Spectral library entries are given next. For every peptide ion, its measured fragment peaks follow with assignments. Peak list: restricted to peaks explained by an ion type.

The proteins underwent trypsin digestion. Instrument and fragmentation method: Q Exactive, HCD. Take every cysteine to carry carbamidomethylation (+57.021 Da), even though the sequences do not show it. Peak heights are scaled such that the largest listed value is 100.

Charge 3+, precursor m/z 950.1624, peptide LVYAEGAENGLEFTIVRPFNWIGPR
201.0885 6 int(AE)
207.1136 23 int(YA-CO)
213.1604 46 b2
235.1085 29 int(YA)
240.0977 6 int(AEG-H2O)
258.1092 11 int(AEG)
312.1650 6 y3-NH3
334.1776 6 int(VYA)
364.1511 17 int(YAE)
376.2247 24 b3
463.2227 7 int(VYAE)
728.4231 5 y12++
728.9187 8 y12++ iso1
801.9519 17 y13++
866.4716 16 y14++
866.9701 19 y14++ iso1
923.0162 8 y15++
923.5236 9 y15++ iso1
986.5216 15 y8
1000.0260 6 y17-NH3++
1008.5520 42 y17++
1009.0490 57 y17++ iso1
1064.5697 15 y18-NH3++
1073.0731 44 y18++
1108.5863 26 y19++
1128.5896 11 y20-NH3++
1137.0997 100 y20++
1193.1152 17 y21-NH3++
1201.6306 55 y21++
1228.6398 7 y22-NH3++
1237.1456 32 y22++
1237.6433 57 y22++ iso1
1310.1598 7 y23-NH3++
1318.6810 44 y23++
Certainty: 99%

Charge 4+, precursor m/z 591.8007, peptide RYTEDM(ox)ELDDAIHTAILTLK
187.1453 7 int(LT-CO)
199.1813 8 int(IL-CO)
215.1400 10 int(LT)
227.1759 7 int(IL)
229.1185 8 int(LD)
231.0608 8 int(DD)
260.1977 16 y2
302.0980 17 int(DDA)
320.1721 10 b2
361.2433 17 y3
415.1823 10 int(LDDA)
421.2201 16 b3
439.7775 9 y8-H2O++
440.2774 9 y8-H2O++ iso1
448.7847 26 y8++
474.3300 7 y4
550.2643 36 b4
598.3604 17 y11++
646.8671 9 y12-H2O++
655.8718 33 y12++
658.4499 12 y6
665.2910 100 b5
712.4151 18 y13++
748.3252 7 b6-CH4SO
759.5017 30 y7
776.9345 8 y14++
777.4410 9 y14++ iso1
812.3234 26 b6
878.5476 7 y8-H2O
896.5654 39 y8
923.3549 7 b7-H2O
941.3697 34 b7
Certainty: 99%

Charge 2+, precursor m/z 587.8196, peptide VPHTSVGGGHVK
84.0807 5 immonium K-NH3
110.0712 100 immonium H
129.1021 11 y1-H2O
130.0861 7 y1-NH3
147.1128 15 y1
169.1336 20 a2
195.0874 7 int(GH)
197.1286 14 b2
207.1232 5 int(PH-CO)
211.1185 4 int(HT-CO)
235.1189 53 int(PH)
239.1139 25 int(HT)
246.1810 18 y2
316.1774 8 b3-H2O
334.1877 20 b3
336.1670 3 int(PHT)
383.2404 6 y3
456.2263 5 b10-H2O++
465.2326 19 b10++
480.7540 64 y10-H2O++
489.7596 66 y10++
497.2834 4 y5
504.2567 3 b5-H2O
514.7680 3 b11++
529.2803 28 y11-H2O++
538.2859 35 y11++
554.3052 22 y6
578.8142 8 p-H2O++
653.3727 10 y7
740.4050 42 y8
792.3966 6 b9
823.4412 10 y9-H2O
841.4527 59 y9
929.4642 6 b10
960.4955 4 y10-H2O
978.5103 26 y10
Certainty: 99%

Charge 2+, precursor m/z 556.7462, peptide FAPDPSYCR
120.0812 42 immonium F
133.0435 5 immonium C(cam)
136.0762 6 immonium Y
141.1029 5 int(AP-CO)
167.0822 2 int(PS-H2O)
169.0977 1 int(AP)
175.1192 4 y1
185.0927 36 int(PS)
191.1184 28 a2
213.0875 54 int(PD)
219.1136 10 b2
284.1250 2 y4-H2O++
318.1228 1 y2-NH3
335.1505 2 y2
341.6534 39 y5++
399.1656 1 y6++
447.6940 17 y7++
498.2146 5 y3
585.2465 9 y4
664.2889 2 y5-H2O
665.2764 2 y5-NH3
682.2993 100 y5
797.3263 9 y6
894.3813 6 y7
Certainty: 99%

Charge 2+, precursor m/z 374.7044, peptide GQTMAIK
74.0604 5 immonium T
84.0446 24 immonium Q-NH3
84.0811 31 immonium K-NH3
86.0967 26 immonium L/I
101.0714 6 immonium Q
104.0533 10 immonium M
129.1027 44 y1-H2O
130.0867 53 y1-NH3
147.1134 99 y1
158.0929 9 a2
169.0614 100 b2-NH3
186.0880 84 b2
203.0854 7 int(MA)
205.1012 12 int(TM-CO)
233.0966 32 int(TM)
242.1871 7 y2-H2O
260.1979 45 y2
269.1252 5 b3-H2O
270.1100 9 b3-NH3
287.1353 7 b3
304.1336 60 int(TMA)
331.2347 53 y3
337.1894 12 y6-H2O++
365.7000 4 p-H2O++
366.1948 7 p-NH3++
417.2185 7 int(TMAI)
462.2753 28 y4
563.3243 62 y5
674.3555 9 y6-NH3
Certainty: 98%